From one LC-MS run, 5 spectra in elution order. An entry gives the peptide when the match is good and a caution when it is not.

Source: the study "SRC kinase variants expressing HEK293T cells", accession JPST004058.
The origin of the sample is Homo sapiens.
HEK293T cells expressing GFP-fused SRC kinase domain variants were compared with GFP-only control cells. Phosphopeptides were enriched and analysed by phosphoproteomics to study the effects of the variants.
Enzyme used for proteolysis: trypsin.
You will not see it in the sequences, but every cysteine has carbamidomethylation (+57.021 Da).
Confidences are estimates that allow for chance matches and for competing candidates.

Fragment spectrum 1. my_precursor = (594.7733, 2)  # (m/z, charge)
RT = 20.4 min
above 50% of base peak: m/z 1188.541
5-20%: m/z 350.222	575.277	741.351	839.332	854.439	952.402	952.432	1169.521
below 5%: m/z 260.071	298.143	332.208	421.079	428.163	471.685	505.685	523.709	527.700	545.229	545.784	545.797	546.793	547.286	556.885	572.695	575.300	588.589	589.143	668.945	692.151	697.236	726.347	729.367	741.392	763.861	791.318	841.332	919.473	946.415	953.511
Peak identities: 575.277 y_5; 839.332 y_7 +PS(+79.97); 952.402 y_8 +I; 350.222 b_3 +HVI; 741.351 y_7-H3PO4; 854.439 y_8-H3PO4; 953.511 y_9-H3PO4; 332.208 b_3-H2O; 545.784 precursor-H3PO4^2; 1188.541 precursor
Possible sequences:
1. HVIPS(+79.97)PSTDR (90%)
Matched intensity: 67%

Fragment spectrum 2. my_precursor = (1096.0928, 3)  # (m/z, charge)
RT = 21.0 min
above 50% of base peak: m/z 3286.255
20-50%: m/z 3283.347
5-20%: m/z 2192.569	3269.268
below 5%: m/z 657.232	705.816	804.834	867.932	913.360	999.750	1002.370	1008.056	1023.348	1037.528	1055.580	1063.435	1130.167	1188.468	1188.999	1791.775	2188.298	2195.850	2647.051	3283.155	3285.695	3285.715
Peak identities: no assignments
Possible sequences: no confident match

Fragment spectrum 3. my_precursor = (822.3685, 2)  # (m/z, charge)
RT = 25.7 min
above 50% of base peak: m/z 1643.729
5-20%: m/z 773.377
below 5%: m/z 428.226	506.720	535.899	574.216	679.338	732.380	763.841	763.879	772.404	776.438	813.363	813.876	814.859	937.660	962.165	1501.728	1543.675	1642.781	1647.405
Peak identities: 732.380 y_6; 428.226 b_4-H3PO4; 773.377 precursor-H3PO4^2; 813.363 precursor-H2O^2; 1643.729 precursor
Possible sequences:
1. RTTS(+79.97)PSSDTDLLDR (35%)
2. RTTSPSS(+79.97)DTDLLDR (5%)
3. RTTSPS(+79.97)SDTDLLDR (5%)

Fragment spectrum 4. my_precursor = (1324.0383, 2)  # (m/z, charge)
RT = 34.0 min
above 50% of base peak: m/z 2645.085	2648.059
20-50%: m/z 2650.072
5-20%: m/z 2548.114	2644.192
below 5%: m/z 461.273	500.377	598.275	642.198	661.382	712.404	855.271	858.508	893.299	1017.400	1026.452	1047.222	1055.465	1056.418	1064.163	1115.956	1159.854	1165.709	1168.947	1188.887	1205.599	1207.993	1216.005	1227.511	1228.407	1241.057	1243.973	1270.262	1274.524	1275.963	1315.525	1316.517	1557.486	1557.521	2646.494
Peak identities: 461.273 y_4; 661.382 y_6 +SI; 855.271 b_7; 1228.407 b_10 +EDE; 1315.525 precursor-NH3^2
Possible sequences:
1. S(+79.97)DISDQEEDEESEGCPVSINLSK (30%)
2. SDIS(+79.97)DQEEDEESEGCPVSINLSK (20%)
3. SDISDQEEDEES(+79.97)EGCPVSINLSK (10%)

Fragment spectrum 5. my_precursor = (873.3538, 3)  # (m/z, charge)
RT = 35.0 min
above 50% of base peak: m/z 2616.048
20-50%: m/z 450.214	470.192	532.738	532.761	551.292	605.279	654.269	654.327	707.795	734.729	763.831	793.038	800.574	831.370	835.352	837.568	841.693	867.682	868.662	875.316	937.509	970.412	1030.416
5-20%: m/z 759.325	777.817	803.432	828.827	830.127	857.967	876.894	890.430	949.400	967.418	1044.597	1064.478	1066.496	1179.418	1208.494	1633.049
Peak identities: 450.214 y_4; 967.418 y_9; 1064.478 y_10 +P; 532.738 y_10^2; 654.269 b_11^2; 605.279 y_6-NH3; 949.400 y_9-H2O; 867.682 precursor-NH3^3
Possible sequences:
1. S(+79.97)LSKS(+79.97)DSDLLTCSPTEDATMGSR (5%)
2. S(+79.97)LSKSDS(+79.97)DLLTCSPTEDATMGSR (5%)
3. S(+79.97)LS(+79.97)KSDSDLLTCSPTEDATMGSR (5%)
4. S(+79.97)LSKSDSDLLTCS(+79.97)PTEDATMGSR (5%)